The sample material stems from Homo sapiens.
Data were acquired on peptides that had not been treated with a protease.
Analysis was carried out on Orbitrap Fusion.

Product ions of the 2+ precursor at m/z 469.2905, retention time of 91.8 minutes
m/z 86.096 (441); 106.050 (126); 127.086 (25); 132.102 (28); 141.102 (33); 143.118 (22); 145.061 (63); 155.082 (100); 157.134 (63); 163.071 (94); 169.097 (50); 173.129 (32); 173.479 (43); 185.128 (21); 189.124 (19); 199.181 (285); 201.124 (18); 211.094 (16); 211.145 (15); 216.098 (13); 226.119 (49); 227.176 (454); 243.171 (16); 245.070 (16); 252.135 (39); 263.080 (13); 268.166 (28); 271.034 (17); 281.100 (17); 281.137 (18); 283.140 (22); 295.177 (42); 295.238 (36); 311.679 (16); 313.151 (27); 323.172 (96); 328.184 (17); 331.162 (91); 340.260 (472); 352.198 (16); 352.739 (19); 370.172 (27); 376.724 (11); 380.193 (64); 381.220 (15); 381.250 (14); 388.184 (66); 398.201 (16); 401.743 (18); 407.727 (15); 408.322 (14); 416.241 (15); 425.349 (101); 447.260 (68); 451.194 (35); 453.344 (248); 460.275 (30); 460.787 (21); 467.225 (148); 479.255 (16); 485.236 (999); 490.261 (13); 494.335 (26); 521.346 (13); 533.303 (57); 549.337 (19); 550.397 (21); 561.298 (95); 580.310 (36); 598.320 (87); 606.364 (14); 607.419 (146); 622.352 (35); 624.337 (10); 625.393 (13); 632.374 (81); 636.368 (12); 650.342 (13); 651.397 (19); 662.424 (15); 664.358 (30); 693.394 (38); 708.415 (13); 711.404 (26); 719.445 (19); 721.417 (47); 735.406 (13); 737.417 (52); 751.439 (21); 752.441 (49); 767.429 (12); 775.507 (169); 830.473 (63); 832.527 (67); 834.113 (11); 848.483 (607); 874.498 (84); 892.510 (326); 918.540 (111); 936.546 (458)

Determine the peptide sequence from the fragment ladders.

Precursor m/z = 469.2905, charge = 2+, neutral mass = 936.566 Da.

The y series is read from the C-terminus and starts from water plus a proton (19.018):
y1 106.050: +87.032 = S
y2 163.071: +57.021 = G
y4 331.162: +168.091 = a gap, perhaps A + P
y5 388.184: +57.022 = G
y6 485.236: +97.052 = P
y7 598.320: +113.084 = L/I
y8 711.404: +113.084 = L/I
Between the last y ion and the whole peptide (MH+): 226.17 = perhaps L/I + L/I

b series | from N-terminus | start H+ (1.007):
b2 227.176: +226.169 = perhaps L/I + L/I
b3 340.260: +113.084 = L/I
b4 453.344: +113.084 = L/I
b5 550.397: +97.053 = P
b6 607.419: +57.022 = G
b8 775.507: +168.088 = a gap, perhaps A + P
b9 832.527: +57.020 = G
MH+ less water exceeds the last b ion by 87.04, corresponding to S

Together the steps give <gap 226.169>LLPG<gap 168.088>GS, with each open stretch written as its mass. L is written for L/I.

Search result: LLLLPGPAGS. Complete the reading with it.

Gap 226.169 -> LL (226.168)
Gap 168.088 -> PA (168.090)
Whole peptide: calculated 936.564 Da, measured 936.566.

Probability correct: 0.99
Ion assignments:
- y1, 106.050
- y2, 163.071
- y4, 331.162
- y5, 388.184
- y6, 485.236
- y7, 598.320
- y8, 711.404
- b2, 227.176
- b3, 340.260
- b4, 453.344
- b5, 550.397
- b6, 607.419
- b8, 775.507
- b9, 832.527
- y2-H2O, 145.061
- y3-H2O, 216.098
- y4-H2O, 313.151
- y5-H2O, 370.172
- y6-H2O, 467.225
- y7-H2O, 580.310
- y8-H2O, 693.394
- a2, 199.181
- a4, 425.349
- internal PG-CO, 127.086
- internal PA-CO, 141.102
- internal PG, 155.082
- internal PA, 169.097
- internal LP, 211.145
- internal GPA, 226.119
- internal PGP, 252.135
- internal LPG, 268.166
- internal GPAG, 283.140
- internal PGPA, 323.172
- internal PGPAG, 380.193
- internal LLPG, 381.250
- imm(L/I), 86.096